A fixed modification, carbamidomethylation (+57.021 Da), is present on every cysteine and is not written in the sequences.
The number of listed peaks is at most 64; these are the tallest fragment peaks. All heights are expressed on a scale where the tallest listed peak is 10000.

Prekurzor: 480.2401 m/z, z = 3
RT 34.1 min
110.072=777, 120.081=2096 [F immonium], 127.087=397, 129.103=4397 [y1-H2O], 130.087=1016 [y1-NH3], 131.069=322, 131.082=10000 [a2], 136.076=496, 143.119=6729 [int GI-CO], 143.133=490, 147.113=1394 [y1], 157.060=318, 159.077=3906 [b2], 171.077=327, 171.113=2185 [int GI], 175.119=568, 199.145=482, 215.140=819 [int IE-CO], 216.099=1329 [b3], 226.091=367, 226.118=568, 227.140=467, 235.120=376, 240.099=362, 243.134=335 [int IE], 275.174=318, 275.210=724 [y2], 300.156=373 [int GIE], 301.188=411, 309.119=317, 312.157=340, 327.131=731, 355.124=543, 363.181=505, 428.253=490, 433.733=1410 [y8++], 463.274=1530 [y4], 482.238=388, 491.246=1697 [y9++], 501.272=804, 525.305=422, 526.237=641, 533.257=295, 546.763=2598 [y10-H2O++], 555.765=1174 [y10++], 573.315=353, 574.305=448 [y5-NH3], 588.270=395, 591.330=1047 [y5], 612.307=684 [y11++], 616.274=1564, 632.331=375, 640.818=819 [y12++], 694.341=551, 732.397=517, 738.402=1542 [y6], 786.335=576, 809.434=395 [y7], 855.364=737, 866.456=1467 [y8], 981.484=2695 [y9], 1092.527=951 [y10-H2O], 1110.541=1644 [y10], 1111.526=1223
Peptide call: SAGIEN[Deamidated]GAFQGMKK (0.99)
Modified residues: deamidation on N6
Elemental formula: C61H99N17O21S
Calculated monoisotopic mass: 1437.6922 Da
Cleavages seen: 11 of 13
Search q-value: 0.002

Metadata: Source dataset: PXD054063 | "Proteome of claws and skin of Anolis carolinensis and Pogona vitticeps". Species listed for the study: Anolis carolinensis and Pogona vitticeps. Recorded for this sample: material: back skin. Proteins were proteolysed with trypsin. Acquisition: HCD on Orbitrap Exploris 480.